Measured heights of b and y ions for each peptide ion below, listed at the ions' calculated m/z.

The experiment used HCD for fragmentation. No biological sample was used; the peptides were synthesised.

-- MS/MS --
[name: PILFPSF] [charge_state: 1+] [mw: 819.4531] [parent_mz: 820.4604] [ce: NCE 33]
# Peak m/z	height	Annotation
166.086	20	y1
211.144	719	b2
253.118	100	y2
324.228	999	b3
350.171	589	y3
471.297	230	b4
497.239	220	y4
568.349	20	b5

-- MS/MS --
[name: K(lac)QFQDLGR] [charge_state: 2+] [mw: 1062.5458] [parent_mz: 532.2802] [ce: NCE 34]
# Peak m/z	height	Annotation
175.119	109	y1
232.140	86	y2
329.182	249	b2
345.224	323	y3
460.251	138	y4
476.250	61	b3
588.310	194	y5
735.378	999	y6
863.437	245	y7

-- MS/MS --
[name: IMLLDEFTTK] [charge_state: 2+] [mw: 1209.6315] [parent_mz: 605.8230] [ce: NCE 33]
# Peak m/z	height	Annotation
147.113	377	y1
245.132	999	b2
248.160	220	y2
349.208	329	y3
358.216	174	b3
496.277	224	y4
625.319	150	y5
740.346	516	y6
853.430	421	y7
966.514	545	y8
1097.555	108	y9

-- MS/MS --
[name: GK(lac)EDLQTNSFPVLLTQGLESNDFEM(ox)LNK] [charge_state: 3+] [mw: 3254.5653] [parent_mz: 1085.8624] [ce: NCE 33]
# Peak m/z	height	Annotation
147.113	384	y1
258.145	999	b2
261.156	457	y2
372.182	216	b6(2+)
374.240	200	y3
387.187	380	b3
502.214	199	b4
521.275	423	y4
615.298	399	b5
650.318	215	y5
743.357	208	b6
797.386	208	y6
844.405	97	b7
912.413	163	y7
958.448	101	b8
1026.456	202	y8
1072.050	272	b19(2+)
1113.488	626	y9
1192.548	250	b10
1206.591	145	y21(2+)
1242.531	386	y10
1355.615	144	y11
1388.669	116	b12
1412.636	330	y12
1641.742	123	y14

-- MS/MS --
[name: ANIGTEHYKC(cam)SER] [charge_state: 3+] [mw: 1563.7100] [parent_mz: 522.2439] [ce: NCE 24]
# Peak m/z	height	Annotation
186.087	320	b2
299.171	40	b3
421.695	20	y6(2+)
490.224	30	y7(2+)
551.224	20	y4
554.746	40	y8(2+)
605.269	120	y9(2+)
633.780	999	y10(2+)
690.322	589	y11(2+)
695.806	10	b12(2+)
747.344	70	y12(2+)

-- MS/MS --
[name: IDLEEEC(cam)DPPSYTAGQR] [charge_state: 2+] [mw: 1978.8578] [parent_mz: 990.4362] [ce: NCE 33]
# Peak m/z	height	Annotation
175.119	417	y1
229.118	148	b2
303.178	70	y2
342.202	85	b3
532.284	75	y5
976.485	999	y9
1251.542	132	y11

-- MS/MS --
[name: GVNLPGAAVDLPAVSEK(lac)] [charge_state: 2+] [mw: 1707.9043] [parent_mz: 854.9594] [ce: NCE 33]
# Peak m/z	height	Annotation
157.097	244	b2
271.140	999	b3
348.177	17	y2
384.224	71	b4
435.209	149	y3
481.277	17	b5
515.277	53	y9(2+)
534.277	65	y4
586.314	22	y11(2+)
609.336	19	b7
663.351	136	y13(2+)
680.373	20	b8
702.367	523	y6
815.451	224	y7
930.478	217	y8
1029.546	152	y9
1100.583	125	y10
1228.642	148	y12
1325.695	728	y13

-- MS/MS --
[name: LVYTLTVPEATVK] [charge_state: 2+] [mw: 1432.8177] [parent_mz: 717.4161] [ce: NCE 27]
# Peak m/z	height	Annotation
147.113	30	y1
213.160	470	b2
246.181	20	y2
347.229	30	y3
376.223	130	b3
418.266	60	y4
477.271	180	b4
590.355	50	b5
611.340	50	y11(2+)
644.361	989	y6
691.403	30	b6
743.430	340	y7
844.477	999	y8
957.562	460	y9
1058.609	420	y10
1221.672	440	y11
1320.741	20	y12

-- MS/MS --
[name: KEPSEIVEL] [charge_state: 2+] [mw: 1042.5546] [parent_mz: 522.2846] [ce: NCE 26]
# Peak m/z	height	Annotation
132.102	380	y1
258.145	40	b2
261.145	240	y2
342.682	70	b6(2+)
360.213	60	y3
392.216	130	b7(2+)
456.737	90	b8(2+)
571.272	170	b5
684.356	649	b6
783.425	999	b7
786.424	60	y7
912.467	669	b8

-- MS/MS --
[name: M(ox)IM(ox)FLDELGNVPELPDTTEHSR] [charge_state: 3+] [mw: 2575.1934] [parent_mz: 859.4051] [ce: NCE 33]
# Peak m/z	height	Annotation
175.119	431	y1
261.127	152	b2
262.151	79	y2
408.162	116	b3
471.717	184	y8(2+)
528.253	141	y4
528.259	141	y9(2+)
641.307	157	y11(2+)
668.315	89	b5
730.348	263	y6
845.375	114	y7
912.384	273	b7
942.428	717	y8
1025.468	106	b8
1055.512	91	y9
1184.554	136	y10
1281.607	999	y11

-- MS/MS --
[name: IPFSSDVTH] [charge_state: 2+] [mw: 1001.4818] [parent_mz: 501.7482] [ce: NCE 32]
# Peak m/z	height	Annotation
156.077	619	y1
211.144	140	b2
257.124	390	y2
356.193	90	y3
358.213	30	b3
396.680	30	y7(2+)
445.206	999	y8(2+)
471.220	50	y4
558.252	210	y5
645.284	809	y6
792.352	679	y7
889.405	240	y8